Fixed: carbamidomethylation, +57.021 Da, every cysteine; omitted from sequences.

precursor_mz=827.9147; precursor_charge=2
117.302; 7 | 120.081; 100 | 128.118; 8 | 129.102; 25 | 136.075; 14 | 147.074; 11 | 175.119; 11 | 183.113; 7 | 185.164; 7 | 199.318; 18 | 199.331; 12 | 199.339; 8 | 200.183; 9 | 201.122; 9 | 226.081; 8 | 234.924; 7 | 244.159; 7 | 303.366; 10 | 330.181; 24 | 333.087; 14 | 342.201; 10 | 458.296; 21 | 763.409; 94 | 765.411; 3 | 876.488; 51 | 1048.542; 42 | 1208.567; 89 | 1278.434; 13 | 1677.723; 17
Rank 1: LSFVCGDIPQISYR (0.90)
Precursor error: -2.2 ppm
Explained intensity: 69%
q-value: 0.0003
Order taken from the database: L1-S2, F3-V4, G6-D7, P9-Y13
Peaks accounted for:
117.302; 7 [unassigned] | 120.081; 100 [immonium F] | 128.118; 8 [unassigned] | 129.102; 25 [unassigned] | 136.075; 14 [immonium Y] | 147.074; 11 [unassigned] | 175.119; 11 [y1] | 183.113; 7 [b2-H2O] | 185.164; 7 [unassigned] | 199.318; 18 [unassigned] | 199.331; 12 [unassigned] | 199.339; 8 [unassigned] | 200.183; 9 [unassigned] | 201.122; 9 [b2] | 226.081; 8 [unassigned] | 234.924; 7 [unassigned] | 244.159; 7 [unassigned] | 303.366; 10 [unassigned] | 330.181; 24 [b3-H2O] | 333.087; 14 [CGD internal] | 342.201; 10 [unassigned] | 458.296; 21 [unassigned] | 763.409; 94 [y6] | 765.411; 3 [unassigned] | 876.488; 51 [y7] | 1048.542; 42 [y9] | 1208.567; 89 [y10] | 1278.434; 13 [unassigned] | 1677.723; 17 [unassigned]

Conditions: Sample origin: Schistosoma mansoni. Recorded for this sample: material: esophageal fragment of adult worm; time: adult, 45 days after mouse infection. The digestion used trypsin. Spectra were acquired on Q Exactive HF.